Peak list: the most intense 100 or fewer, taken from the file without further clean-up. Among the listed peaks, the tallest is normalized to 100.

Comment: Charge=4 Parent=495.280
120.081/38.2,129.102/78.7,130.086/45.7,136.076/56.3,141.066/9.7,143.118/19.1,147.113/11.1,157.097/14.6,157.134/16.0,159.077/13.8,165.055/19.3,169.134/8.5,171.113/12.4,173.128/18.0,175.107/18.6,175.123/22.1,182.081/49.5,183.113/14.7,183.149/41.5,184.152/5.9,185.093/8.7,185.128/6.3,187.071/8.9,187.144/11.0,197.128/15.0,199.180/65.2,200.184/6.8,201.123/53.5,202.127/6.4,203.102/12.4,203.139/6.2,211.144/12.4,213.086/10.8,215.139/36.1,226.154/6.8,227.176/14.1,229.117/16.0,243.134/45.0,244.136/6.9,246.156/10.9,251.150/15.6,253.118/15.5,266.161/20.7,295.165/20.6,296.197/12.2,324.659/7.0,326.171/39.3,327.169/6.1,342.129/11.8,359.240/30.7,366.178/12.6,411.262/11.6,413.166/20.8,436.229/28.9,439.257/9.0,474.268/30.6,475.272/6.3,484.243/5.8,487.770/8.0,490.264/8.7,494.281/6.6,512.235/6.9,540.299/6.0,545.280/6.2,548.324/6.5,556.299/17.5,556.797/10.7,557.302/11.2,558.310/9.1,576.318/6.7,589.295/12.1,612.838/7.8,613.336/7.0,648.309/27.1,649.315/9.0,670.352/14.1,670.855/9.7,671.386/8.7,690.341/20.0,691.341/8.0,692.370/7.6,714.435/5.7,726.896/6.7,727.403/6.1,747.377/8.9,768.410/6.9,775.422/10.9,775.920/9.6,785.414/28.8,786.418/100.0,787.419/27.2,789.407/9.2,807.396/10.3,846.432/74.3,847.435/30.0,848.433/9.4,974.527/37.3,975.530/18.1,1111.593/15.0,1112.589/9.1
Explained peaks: 846.432 (y8), 199.180 (a2), 326.171 (internal PID), 974.527 (y9), 359.240 (y3), 474.268 (y4), 847.435 (y8 isotope), 690.341 (y6), 975.530 (y9 isotope), 556.299 (y10^2+), 1111.593 (y10), 227.176 (b2), 670.352 (y12^2+), 366.178 (internal DIH), 589.295 (y5), 411.262 (b4-H2O), 557.302 (y10^2+ 2nd isotope), 246.156 (y2), 775.422 (y14^2+), 556.797 (y10^2+ isotope), 670.855 (y12^2+ isotope), 775.920 (y14^2+ isotope), 848.433 (y8 2nd isotope), 789.407 (y7), 1112.589 (y10 isotope), 439.257 (internal PIDI), 487.770 (y9^2+), 691.341 (y6 isotope), 612.838 (y11^2+), 613.336 (y11^2+ isotope), 200.184 (a2 isotope), 576.318 (internal PIDIH), 726.896 (y13^2+), 475.272 (y4 isotope), 727.403 (y13^2+ isotope)
Interpretation: IITTPIDIHKGVTDDIAR
Confidence: very high
Molecular formula: C87H148N24O28
Calculated mass: 1977.0895 Da
Intensity explained: 33%
Bonds covered: 14 of 17
Termini: one end was not made by the enzyme
Order not fixed by the main ion series: A17-R18

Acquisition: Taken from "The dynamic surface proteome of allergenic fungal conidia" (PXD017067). Experimental condition: organism: Alternaria alternata; material: resting conidia. The protease used was trypsin. MS/MS acquired on Q Exactive.